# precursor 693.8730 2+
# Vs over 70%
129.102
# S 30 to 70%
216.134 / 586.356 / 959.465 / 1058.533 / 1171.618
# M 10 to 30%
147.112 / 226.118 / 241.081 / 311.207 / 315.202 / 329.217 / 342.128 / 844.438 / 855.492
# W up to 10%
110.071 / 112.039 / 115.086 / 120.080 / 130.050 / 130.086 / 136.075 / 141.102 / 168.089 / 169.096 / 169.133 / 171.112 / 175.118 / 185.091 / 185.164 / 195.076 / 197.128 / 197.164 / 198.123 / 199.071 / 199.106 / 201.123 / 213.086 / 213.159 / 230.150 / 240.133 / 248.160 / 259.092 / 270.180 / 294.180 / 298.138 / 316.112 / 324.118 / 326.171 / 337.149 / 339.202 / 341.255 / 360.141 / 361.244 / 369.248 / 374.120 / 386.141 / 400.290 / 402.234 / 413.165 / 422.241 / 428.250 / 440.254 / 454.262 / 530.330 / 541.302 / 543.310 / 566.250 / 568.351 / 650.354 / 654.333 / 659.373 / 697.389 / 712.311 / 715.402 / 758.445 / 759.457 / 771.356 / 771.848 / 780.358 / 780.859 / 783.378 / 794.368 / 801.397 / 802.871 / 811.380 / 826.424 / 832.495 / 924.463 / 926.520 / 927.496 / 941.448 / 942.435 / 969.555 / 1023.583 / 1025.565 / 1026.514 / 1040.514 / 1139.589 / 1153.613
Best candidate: SKLVDEEPQLTK
Reliability: 99%
Mods: none
Mass error: -6.3 ppm
Protein: ATP-binding cassette sub-family F member 2 (ABCF2, Q9UG63)
Protein's organism: Homo sapiens
Precursor neutral mass: 1385.731 Da
Interpreted peaks: 129.10 -> y1-H2O, 216.13 -> b2, 586.36 -> y5, 1058.53 -> y9, 959.47 -> y8, 1171.62 -> y10, 329.22 -> b3, 311.21 -> b3-H2O, 147.11 -> y1, 226.12 -> int PQ, 844.44 -> y7, 241.08 -> int EE-H2O, 248.16 -> y2, 198.12 -> b2-H2O, 339.20 -> int PQL, 130.09 -> y1-NH3, 361.24 -> y3, 715.40 -> y6, 801.40 -> b7, 1026.51 -> b9, 185.16 -> int LV-CO, 697.39 -> y6-H2O, 543.31 -> b5, 259.09 -> int EE, 199.11 -> b2-NH3, 1153.61 -> y10-H2O, 374.12 -> int DEE, 826.42 -> y7-H2O, 941.45 -> y8-H2O, 341.26 -> int KLV, 1040.51 -> y9-H2O, 213.16 -> int LV, 230.15 -> y2-H2O, 1139.59 -> b10, 650.35 -> y11²⁺, 942.44 -> y8-NH3

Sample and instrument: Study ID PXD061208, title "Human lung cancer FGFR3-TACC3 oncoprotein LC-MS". Species: Homo sapiens. RIPA lysis, anti-FLAG M2 bead immunoprecipitation, FASP trypsin digestion; nanoLC (C18, 60 min gradient) on Orbitrap Exploris 480 with FAIMS (-40/-60 V), DDA HCD, label-free. Sample details: strain: A549; material: cell lysate immunoprecipitate; genotype: FGFR3 overexpression; extract: anti-FLAG immunoprecipitation. The protease used was trypsin. Instrument used: Orbitrap Exploris 480. Fragmentation used: HCD.